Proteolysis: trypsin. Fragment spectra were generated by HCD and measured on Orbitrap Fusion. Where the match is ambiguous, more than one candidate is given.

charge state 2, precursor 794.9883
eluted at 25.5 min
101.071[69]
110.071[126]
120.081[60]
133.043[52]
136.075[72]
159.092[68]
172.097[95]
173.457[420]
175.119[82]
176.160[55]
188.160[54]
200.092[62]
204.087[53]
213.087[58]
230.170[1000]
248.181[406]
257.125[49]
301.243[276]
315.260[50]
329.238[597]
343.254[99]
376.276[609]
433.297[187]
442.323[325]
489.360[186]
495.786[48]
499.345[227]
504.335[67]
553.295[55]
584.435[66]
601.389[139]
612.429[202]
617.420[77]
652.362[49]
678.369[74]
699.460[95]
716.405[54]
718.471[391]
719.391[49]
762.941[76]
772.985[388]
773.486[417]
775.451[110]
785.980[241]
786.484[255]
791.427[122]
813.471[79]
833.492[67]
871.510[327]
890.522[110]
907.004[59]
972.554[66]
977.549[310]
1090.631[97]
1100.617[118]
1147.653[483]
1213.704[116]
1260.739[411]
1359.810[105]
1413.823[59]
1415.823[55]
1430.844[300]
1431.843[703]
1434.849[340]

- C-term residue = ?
  Lysine [K].

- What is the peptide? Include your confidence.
  (+229.16)-VIGLSGDTQLK(+229.16) [0.99]

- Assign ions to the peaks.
  imm. Q (101.071), tag ion (230.170), a1 (301.243), b1 (329.238), y1 (376.276), b2 (442.323), y2 (489.360), b3 (499.345), a4 (584.435), b4 (612.429), y3 (617.420), b5 (699.460), y4 (718.471), p-H2O++ (785.980), p-H2O++ isotope (786.484), y5 (833.492), b7 (871.510), y6 (890.522), b8 (972.554), y7 (977.549), y8 (1090.631), b9 (1100.617), y9 (1147.653), b10 (1213.704), y10 (1260.739)

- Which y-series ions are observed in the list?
  y1, y2, y3, y4, y5, y6, y7, y8, y9 and y10.

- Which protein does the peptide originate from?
  Interferon-induced helicase C domain-containing protein 1 (IFIH1, Q9BYX4), residues 387 to 397.

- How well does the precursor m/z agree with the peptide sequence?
  m/z (calc) = 794.9874; error = +1.2 ppm.

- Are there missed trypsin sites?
  None present.